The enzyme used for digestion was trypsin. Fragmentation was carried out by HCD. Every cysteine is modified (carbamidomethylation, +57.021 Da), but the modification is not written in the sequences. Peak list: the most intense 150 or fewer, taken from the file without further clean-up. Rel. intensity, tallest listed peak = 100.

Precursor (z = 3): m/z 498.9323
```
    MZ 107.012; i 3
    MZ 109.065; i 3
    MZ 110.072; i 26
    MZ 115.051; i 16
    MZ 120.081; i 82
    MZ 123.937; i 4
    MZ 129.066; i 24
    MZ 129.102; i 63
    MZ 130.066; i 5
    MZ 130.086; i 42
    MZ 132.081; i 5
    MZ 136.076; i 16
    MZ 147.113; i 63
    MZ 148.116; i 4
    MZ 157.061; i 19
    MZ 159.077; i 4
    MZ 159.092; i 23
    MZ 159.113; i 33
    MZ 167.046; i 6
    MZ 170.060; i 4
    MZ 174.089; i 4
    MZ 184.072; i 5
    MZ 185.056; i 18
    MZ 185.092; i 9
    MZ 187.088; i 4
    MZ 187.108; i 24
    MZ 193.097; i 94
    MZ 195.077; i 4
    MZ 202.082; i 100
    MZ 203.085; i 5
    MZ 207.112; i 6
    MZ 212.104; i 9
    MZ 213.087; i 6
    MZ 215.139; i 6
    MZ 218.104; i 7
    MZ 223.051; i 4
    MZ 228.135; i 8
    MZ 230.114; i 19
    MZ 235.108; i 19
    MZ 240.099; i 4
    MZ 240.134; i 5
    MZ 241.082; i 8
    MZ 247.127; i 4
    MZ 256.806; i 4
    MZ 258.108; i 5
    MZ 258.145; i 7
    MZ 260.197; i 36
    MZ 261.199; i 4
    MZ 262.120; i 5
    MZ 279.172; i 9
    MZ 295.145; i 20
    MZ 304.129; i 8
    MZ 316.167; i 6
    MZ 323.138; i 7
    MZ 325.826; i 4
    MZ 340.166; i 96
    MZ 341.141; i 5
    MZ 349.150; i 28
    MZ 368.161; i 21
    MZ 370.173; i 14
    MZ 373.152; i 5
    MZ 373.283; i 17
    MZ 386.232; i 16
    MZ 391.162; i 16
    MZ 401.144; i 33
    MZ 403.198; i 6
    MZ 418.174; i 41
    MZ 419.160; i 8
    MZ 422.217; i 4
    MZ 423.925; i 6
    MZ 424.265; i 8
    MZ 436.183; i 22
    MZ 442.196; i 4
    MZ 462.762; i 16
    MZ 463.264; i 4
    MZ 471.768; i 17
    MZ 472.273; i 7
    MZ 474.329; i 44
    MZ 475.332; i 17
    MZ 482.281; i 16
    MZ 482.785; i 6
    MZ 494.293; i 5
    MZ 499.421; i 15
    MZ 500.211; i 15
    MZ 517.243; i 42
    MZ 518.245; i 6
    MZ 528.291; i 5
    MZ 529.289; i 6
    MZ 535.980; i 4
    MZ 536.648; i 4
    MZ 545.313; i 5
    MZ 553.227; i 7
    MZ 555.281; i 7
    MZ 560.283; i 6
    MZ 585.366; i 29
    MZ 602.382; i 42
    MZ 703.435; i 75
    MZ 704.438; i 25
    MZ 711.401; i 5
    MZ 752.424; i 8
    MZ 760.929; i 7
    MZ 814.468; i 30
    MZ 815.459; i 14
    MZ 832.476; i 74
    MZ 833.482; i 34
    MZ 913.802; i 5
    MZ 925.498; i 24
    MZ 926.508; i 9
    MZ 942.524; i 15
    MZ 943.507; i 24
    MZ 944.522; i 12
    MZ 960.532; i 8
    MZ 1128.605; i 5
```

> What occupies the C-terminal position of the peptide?
The residue is lysine (K).

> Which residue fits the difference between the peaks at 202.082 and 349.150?
Observed difference: 147.068. Matching residue: phenylalanine (F). Residue mass: 147.068.

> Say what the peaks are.
m/z 147.113: y1 +K
m/z 260.197: y2 +L
m/z 373.283: y3 +L
m/z 474.329: y4 +T
m/z 602.382: y5 +Q
m/z 703.435: y6 +T
m/z 832.476: y7 +E
m/z 960.532: y8 +Q
m/z 202.082: b2 +SN
m/z 349.150: b3 +F
m/z 436.183: b4 +S
m/z 129.102: y1-H2O
m/z 130.086: y1-NH3
m/z 585.366: y5-NH3
m/z 814.468: y7-H2O
m/z 815.459: y7-NH3
m/z 942.524: y8-H2O
m/z 943.507: y8-NH3
m/z 471.768: y8-H2O^2
m/z 184.072: b2-H2O
m/z 185.056: b2-NH3
m/z 418.174: b4-H2O
m/z 419.160: b4-NH3
m/z 517.243: b5-H2O
m/z 174.089: a2
m/z 159.113: internal SV-CO
m/z 187.108: internal SV
m/z 207.112: internal FS-CO
m/z 212.104: internal TQ-H2O
m/z 215.139: internal TL
m/z 228.135: internal VQ
m/z 230.114: internal TQ
m/z 235.108: internal FS
m/z 240.099: internal QE-H2O
m/z 258.108: internal QE
m/z 262.120: internal NF
m/z 120.081: imm. F
m/z 148.116: y1 M+1
m/z 203.085: b2 M+1
m/z 261.199: y2 M+1
m/z 472.273: y8-H2O^2 M+1
m/z 475.332: y4 M+1
m/z 518.245: b5-H2O M+1
m/z 704.438: y6 M+1
m/z 833.482: y7 M+1

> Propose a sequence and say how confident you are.
SNFSVQETQTLLK (prob. 99%)

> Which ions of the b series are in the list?
b2, b3 and b4.

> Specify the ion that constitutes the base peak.
At m/z 202.082: b2, corresponding to the first 2 residues (SN), charge 1+.

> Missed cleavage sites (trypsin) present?
The peptide contains none.